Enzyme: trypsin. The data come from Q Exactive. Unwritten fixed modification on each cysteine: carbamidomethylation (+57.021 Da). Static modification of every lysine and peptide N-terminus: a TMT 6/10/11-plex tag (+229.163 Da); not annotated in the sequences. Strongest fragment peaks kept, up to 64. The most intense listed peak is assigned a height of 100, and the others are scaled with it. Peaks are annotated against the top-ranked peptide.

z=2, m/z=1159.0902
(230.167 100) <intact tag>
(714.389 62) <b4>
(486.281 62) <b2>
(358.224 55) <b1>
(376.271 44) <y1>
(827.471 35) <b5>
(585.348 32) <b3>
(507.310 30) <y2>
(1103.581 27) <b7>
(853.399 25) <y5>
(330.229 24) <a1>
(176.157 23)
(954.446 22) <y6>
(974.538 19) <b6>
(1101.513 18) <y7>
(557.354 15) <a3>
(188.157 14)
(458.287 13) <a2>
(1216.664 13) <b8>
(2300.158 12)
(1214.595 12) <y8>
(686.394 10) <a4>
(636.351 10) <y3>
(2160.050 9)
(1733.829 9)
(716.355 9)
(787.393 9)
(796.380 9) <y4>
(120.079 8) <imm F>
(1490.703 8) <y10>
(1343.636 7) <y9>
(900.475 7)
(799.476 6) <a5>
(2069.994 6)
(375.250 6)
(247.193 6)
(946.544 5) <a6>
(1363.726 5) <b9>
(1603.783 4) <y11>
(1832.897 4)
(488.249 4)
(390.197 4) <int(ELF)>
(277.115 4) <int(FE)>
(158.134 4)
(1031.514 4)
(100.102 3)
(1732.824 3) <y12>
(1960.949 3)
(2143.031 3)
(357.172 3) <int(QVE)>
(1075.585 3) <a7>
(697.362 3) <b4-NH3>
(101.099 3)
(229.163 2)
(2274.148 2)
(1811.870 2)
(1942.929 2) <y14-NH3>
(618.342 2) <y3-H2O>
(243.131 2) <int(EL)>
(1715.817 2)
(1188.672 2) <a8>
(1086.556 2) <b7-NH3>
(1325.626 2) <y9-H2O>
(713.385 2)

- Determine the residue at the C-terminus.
  Lysine, written K.

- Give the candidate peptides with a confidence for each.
  QQVELFELFTGCEMK, very high, 99%

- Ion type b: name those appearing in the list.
  b1, b2, b3, b4, b5, b6, b7, b8 and b9.

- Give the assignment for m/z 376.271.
  The ion observed at m/z 376.271 is y1. It represents the last residue (K), charge 1+.

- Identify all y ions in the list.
  y1, y2, y3, y4, y5, y6, y7, y8, y9, y10, y11 and y12.

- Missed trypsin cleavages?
  No missed sites.